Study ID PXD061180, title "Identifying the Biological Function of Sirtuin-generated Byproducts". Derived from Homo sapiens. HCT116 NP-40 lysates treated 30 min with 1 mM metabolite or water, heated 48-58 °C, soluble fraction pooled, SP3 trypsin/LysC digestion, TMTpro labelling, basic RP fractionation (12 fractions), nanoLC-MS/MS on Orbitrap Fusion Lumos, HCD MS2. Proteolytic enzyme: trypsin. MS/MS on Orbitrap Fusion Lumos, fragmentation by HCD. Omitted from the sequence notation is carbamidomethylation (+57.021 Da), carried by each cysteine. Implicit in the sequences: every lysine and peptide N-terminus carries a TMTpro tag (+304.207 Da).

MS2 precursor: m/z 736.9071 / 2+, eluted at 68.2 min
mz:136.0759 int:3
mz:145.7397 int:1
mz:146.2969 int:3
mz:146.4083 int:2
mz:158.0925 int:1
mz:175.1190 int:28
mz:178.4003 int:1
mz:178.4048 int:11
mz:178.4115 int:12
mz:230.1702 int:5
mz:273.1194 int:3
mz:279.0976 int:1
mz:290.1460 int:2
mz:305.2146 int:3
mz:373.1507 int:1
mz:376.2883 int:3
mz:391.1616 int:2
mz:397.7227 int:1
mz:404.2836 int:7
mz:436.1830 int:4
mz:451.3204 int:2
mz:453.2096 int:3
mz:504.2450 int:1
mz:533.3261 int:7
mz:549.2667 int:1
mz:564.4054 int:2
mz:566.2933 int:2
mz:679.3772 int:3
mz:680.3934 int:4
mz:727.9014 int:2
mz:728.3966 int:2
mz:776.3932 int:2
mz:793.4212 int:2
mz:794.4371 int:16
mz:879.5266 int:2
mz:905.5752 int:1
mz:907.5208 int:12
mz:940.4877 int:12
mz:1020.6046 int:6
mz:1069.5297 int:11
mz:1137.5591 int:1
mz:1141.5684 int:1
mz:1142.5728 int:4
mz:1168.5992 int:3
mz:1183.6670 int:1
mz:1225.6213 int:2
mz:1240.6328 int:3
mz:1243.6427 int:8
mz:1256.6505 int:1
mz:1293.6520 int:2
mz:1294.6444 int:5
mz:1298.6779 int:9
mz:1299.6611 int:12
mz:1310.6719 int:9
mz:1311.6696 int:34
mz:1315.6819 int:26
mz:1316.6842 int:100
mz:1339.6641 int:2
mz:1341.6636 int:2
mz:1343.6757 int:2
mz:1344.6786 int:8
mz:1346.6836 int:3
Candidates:
1) VEFNLLYDR	99%
Elemental formula: C62[13C]7H106N14[15N]2O19
Intensity explained: 34%
Cleavages seen: 8 of 8
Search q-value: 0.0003
Source protein: Oxygen-dependent coproporphyrinogen-III oxidase, mitochondrial (CPOX, P36551)
Organism: Homo sapiens
Observed mass: 1471.800 Da
Termini: one end was not made by the enzyme
Annotation: immonium Y = 136.0759; y1-NH3 = 158.0925; y1 = 175.1190; y2-NH3 = 273.1194; y2 = 290.1460; whole tag = 305.2146; int(EFN-H2O) = 373.1507; a1 = 376.2883; int(EFN) = 391.1616; b1 = 404.2836; y3-NH3 = 436.1830; y3 = 453.2096; int(EFNL) = 504.2450; b2 = 533.3261; y4-NH3 = 549.2667; y4 = 566.2933; y5 = 679.3772; b3 = 680.3934; precursor-H2O^2 = 727.9014; precursor-NH3^2 = 728.3966; y6-NH3 = 776.3932; y6 = 793.4212; b4 = 794.4371; a5 = 879.5266; b5 = 907.5208; y7 = 940.4877; b6 = 1020.6046; y8 = 1069.5297; b7 = 1183.6670